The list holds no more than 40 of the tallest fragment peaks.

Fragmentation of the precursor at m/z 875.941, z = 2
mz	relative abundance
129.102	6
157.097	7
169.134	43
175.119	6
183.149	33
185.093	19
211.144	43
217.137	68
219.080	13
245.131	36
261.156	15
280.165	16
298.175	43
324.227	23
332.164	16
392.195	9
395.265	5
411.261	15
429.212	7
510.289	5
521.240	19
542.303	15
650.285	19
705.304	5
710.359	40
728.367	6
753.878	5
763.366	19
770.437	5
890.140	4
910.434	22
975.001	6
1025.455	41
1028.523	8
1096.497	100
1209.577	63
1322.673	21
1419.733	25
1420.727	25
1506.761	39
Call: IMSPLIADFIEEMNK
Assignment confidence: confident, 99%
Chemical formula: C78H127N17O24S2 | Calculated mass: 1749.8681 Da | Matched intensity: 91% | Bond coverage: 12 of 14 | Source protein: Endonuclease (Pden_2088, A1B3T6) | Location: 765-779 | Protein's organism: Paracoccus denitrificans | Observed mass: 1749.867 Da
Fragment ions:
129.102 y1-H2O
157.097 internal-SP-CO
183.149 internal-PL-CO
185.093 internal-SP
211.144 internal-PL
217.137 a2
219.080 internal-MS
245.131 b2
261.156 y2
280.165 internal-SPL-H2O
298.175 internal-SPL
324.227 internal-PLI
332.164 b3
392.195 y3
395.265 internal-PLIA
411.261 internal-SPLI
429.212 b4
510.289 internal-PLIAD
521.240 y4
542.303 b5
650.285 y5
710.359 y12²⁺
753.878 y13²⁺
763.366 y6
910.434 y7
1025.455 y8
1096.497 y9
1209.577 y10
1322.673 y11
1419.733 y12
1420.727 y12 isotope
1506.761 y13

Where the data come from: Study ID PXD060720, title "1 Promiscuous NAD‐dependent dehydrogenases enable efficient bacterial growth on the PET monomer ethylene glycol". Organism: Paracoccus denitrificans SD1. Digestion was done with trypsin. MS2 spectra: HCD, acquired on Orbitrap Exploris 480.